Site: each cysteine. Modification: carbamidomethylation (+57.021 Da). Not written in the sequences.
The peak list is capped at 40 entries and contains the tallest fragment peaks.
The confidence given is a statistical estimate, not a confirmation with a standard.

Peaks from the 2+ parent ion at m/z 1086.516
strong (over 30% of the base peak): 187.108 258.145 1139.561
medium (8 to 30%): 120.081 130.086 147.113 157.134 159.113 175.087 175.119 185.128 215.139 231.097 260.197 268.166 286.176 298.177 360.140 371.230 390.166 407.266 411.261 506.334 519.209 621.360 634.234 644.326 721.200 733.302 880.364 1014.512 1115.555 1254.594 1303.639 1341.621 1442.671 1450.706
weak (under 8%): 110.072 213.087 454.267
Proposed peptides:
* SVALTEETSDPYEEDVFIK, probability 0.99
Molecular formula: C96H146N20O37 | Monoisotopic mass: 2171.0158 Da | Measured neutral mass: 2171.017 Da | Order not shown by the fragments: S1-V2, T5-E7, P11-E14
What each peak is:
* 120.081 = imm F
* 130.086 = y1-NH3
* 147.113 = y1
* 157.134 = AL-CO internal
* 159.113 = a2
* 185.128 = AL internal
* 187.108 = b2
* 213.087 = DP internal
* 215.139 = LT internal
* 231.097 = TE internal
* 258.145 = b3
* 260.197 = y2
* 268.166 = ALT-H2O internal
* 286.176 = ALT internal
* 360.140 = TEE internal
* 371.230 = b4
* 390.166 = PYE internal
* 407.266 = y3
* 454.267 = b5-H2O
* 506.334 = y4
* 519.209 = PYEE internal
* 621.360 = y5
* 634.234 = PYEED internal
* 733.302 = PYEEDV internal
* 1139.561 = y9
* 1254.594 = y10
* 1341.621 = y11
* 1442.671 = y12

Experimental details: The study covers Spodoptera frugiperda and Trichoplusia ni. Experimental condition: strain: Sf21; material: cells; extract: tryptic peptides, high pH reversed-phase prefractionated; method: MaxQuant Andromeda peak list, HCD FTMS. enzyme=trypsin. These are deconvoluted peaks, so an ion of higher charge, the precursor included, can appear at its 1+ m/z.